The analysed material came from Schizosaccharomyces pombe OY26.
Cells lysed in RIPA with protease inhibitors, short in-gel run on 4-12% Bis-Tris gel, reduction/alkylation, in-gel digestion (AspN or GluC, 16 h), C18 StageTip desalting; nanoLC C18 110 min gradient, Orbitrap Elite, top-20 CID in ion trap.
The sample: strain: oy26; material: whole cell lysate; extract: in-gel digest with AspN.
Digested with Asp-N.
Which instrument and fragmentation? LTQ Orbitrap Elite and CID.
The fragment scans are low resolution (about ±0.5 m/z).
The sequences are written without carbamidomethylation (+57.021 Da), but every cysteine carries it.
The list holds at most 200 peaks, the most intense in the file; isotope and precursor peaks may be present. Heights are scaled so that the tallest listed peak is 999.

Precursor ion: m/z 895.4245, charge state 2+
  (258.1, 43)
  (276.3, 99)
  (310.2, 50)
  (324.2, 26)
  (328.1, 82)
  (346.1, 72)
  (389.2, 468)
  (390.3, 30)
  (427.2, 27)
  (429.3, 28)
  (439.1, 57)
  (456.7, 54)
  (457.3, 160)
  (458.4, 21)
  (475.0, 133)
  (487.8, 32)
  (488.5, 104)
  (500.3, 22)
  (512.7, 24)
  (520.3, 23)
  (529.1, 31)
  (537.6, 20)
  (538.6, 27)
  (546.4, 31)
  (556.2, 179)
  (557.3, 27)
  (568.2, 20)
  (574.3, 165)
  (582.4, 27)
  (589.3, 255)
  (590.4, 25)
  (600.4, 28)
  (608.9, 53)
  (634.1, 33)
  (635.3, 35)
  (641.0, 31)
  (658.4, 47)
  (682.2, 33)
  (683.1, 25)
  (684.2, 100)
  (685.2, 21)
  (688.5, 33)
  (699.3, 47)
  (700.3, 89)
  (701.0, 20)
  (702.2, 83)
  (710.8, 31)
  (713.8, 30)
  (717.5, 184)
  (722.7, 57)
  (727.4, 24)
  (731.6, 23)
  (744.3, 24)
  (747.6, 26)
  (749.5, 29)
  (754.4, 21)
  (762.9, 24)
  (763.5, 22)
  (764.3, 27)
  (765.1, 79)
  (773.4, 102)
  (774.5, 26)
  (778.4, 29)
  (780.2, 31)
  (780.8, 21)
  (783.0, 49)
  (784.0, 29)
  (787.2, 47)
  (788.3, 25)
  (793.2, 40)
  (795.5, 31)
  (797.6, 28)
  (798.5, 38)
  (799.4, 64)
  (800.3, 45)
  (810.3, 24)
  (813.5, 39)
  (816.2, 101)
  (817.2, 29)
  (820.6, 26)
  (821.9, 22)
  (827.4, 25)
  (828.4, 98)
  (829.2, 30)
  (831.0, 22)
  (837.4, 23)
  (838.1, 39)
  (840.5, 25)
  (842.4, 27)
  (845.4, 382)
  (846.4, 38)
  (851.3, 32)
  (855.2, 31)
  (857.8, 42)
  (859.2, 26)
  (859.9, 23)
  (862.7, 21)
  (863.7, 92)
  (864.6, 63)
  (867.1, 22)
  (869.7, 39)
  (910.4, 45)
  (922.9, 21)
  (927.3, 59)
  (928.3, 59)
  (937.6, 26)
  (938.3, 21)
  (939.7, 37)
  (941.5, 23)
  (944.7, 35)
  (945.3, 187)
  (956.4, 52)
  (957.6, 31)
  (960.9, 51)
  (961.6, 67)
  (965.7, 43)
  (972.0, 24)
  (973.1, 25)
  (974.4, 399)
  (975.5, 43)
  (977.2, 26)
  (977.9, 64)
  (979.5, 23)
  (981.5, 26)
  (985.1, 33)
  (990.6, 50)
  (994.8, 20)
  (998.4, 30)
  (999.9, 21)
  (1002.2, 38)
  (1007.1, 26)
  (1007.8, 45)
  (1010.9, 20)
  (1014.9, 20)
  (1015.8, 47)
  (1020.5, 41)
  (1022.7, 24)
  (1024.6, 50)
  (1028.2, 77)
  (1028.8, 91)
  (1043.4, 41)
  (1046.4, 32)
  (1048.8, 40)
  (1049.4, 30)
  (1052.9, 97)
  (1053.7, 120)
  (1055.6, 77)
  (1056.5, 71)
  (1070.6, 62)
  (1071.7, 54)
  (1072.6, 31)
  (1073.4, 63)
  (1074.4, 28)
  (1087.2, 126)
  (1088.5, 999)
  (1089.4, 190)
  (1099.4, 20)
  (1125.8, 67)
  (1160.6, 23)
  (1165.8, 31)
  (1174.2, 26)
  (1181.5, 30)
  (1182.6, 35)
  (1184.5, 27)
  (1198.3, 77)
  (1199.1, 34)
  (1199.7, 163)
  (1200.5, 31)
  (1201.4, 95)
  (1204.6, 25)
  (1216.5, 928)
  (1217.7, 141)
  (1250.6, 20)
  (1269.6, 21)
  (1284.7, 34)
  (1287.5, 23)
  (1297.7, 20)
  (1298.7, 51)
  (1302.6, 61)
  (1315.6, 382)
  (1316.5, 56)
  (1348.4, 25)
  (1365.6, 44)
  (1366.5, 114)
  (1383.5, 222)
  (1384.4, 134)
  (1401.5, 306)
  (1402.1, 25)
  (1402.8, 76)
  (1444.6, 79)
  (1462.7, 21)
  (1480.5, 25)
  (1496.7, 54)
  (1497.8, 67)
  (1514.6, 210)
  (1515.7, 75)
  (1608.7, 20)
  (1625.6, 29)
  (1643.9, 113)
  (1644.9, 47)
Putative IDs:
#1 DETEVQNEQQTVIEK, 0.99
PTMs: none
Theoretical neutral mass: 1788.8378 Da
Precursor error: -1.8 ppm
Matched intensity: 56%
Backbone bonds with an ion: 13 of 14
From protein: Mitochondrial import receptor subunit tom22 (tom22, O13813)
Position in protein: 9-23
Precursor neutral mass: 1788.834 Da
Order not fixed by the main ion series: D1-E2
Fragment annotation: {"1088.5": "y9", "1216.5": "y10", "389.2": "y3", "974.4": "y8", "845.4": "y7", "1315.6": "y11", "1401.5": "b12", "589.3": "y5", "1383.5": "b12-H2O", "1514.6": "b13", "1089.4": "y9 13C", "945.3": "b8", "717.5": "y6", "556.2": "b5-H2O", "574.3": "b5", "1217.7": "y10 13C", "1384.4": "b12-H2O 13C", "475.0": "b4", "1643.9": "b14", "488.5": "y4", "773.4": "y13++", "816.2": "b7", "684.2": "b6-H2O", "276.3": "y2", "828.4": "y7-NH3", "1201.4": "b10", "700.3": "y6-NH3", "702.2": "b6", "328.1": "b3-H2O", "1444.6": "y12", "1515.7": "b13 13C", "346.1": "b3", "1073.4": "b9", "1302.6": "b11", "927.3": "b8-H2O", "1316.5": "y11 13C", "1496.7": "b13-H2O", "1644.9": "b14 13C", "975.5": "y8 13C", "846.4": "y7 13C", "390.3": "y3 13C", "829.2": "y7-NH3 13C", "817.2": "b7 13C", "1074.4": "b9 13C", "557.3": "b5-H2O 13C", "827.4": "y7-H2O", "590.4": "y5 13C"}